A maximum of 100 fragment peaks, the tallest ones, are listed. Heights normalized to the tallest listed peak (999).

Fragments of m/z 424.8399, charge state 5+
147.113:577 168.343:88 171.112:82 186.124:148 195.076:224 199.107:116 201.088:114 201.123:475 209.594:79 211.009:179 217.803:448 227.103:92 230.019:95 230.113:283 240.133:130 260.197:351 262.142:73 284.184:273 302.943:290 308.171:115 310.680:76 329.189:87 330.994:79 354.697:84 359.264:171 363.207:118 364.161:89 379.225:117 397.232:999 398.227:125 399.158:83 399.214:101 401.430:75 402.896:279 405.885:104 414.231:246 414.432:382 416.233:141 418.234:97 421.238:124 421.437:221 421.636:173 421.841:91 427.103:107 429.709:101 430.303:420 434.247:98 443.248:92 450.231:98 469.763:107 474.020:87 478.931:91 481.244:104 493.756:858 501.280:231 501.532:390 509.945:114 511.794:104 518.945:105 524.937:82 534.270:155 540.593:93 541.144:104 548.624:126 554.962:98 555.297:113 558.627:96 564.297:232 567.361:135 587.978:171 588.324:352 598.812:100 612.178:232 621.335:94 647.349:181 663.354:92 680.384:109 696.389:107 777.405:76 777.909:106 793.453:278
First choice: TQKKAEVEGKDLPEHAVLK, firm, 99%
Modifications: none; Elemental formula: C93H158N26O30; Calculated mass: 2119.1637 Da; Explained intensity: 44%; Backbone bonds with an ion: 10 of 18; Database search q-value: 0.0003; Protein match: Heterogeneous nuclear ribonucleoprotein U (HNRNPU, Q00839); Location: 617-635; Organism: Homo sapiens; Order taken from the database: T1-Q2, K4-E6, V7-E8, G9-L12, P13-E14
Matched peaks: y7²⁺ = 397.232, y1 = 147.113, y4 = 430.303, y16³⁺ = 588.324, y2 = 260.197, b2 = 230.113, y11³⁺ = 402.896, y7 = 793.453, y5²⁺ = 284.184, int(VEGK) = 414.231, b15³⁺ = 564.297, prec-NH3⁵⁺ = 421.437, int(PEHAVL) = 647.349, prec-NH3⁵⁺ M+1 = 421.636, b16³⁺ = 587.978, y3 = 359.264, int(PEHAV) = 534.270, y5 = 567.361, prec-H2O⁵⁺ = 421.238, int(HAV) = 308.171, b14²⁺ M+1 = 777.909, b11-H2O²⁺ = 598.812, b12³⁺ = 443.248, prec-NH3⁵⁺ M+2 = 421.841, y13³⁺ = 478.931, int(PEH) = 364.161, b14²⁺ = 777.405

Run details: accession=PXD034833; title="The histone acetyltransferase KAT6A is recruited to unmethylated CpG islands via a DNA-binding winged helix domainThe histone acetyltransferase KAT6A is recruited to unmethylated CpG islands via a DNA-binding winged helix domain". The sample derives from Homo sapiens. Proteins were proteolysed with trypsin. Fragmentation was carried out by HCD, with Q Exactive HF as the instrument.